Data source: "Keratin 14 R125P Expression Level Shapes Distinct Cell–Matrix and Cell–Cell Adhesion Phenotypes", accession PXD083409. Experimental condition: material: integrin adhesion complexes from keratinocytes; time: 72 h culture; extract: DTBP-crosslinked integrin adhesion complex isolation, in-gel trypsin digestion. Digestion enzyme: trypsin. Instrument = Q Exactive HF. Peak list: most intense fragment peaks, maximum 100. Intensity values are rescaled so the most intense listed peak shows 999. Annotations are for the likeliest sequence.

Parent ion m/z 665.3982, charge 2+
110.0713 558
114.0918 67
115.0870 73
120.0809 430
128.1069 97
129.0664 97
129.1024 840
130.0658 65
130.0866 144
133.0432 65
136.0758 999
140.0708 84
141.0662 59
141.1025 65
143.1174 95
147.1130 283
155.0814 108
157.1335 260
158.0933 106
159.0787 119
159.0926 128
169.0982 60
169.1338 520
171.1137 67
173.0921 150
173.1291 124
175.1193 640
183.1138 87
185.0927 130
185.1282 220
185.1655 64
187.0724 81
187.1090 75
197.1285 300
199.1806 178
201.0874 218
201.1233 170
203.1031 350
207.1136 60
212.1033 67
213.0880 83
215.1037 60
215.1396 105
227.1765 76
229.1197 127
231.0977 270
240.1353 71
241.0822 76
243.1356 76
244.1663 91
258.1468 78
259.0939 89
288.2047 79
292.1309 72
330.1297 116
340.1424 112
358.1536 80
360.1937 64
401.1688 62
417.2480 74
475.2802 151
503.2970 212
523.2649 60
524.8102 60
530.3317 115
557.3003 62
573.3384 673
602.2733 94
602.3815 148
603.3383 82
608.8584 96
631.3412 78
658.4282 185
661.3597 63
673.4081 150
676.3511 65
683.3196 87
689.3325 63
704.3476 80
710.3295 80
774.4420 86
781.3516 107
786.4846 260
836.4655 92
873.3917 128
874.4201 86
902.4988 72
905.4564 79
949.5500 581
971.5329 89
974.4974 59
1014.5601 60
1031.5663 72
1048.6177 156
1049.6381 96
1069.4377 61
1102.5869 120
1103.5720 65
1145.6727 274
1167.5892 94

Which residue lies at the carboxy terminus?
Arginine, R.

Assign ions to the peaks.
imm(Y) = 136.0758; a2 = 157.1335; y1-NH3 = 158.0933; y1 = 175.1193; b2 = 185.1282; int(PVY) = 360.1937; y3 = 417.2480; y7 2+ = 475.2802; y8 2+ = 524.8102; y4 = 530.3317; y9 2+ = 573.3384; y10 2+ = 608.8584; y5 = 658.4282; y6 = 786.4846; y7 = 949.5500; y8 = 1048.6177; y9 = 1145.6727

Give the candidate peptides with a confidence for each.
LAPVYQKLLER
Conf.: 0.99

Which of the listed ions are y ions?
y1, y3, y4, y5, y6, y7, y8, y9 and y10.

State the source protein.
Transforming growth factor-beta-induced protein ig-h3 (TGFBI, Q15582), residues 670 to 680.

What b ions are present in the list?
b2.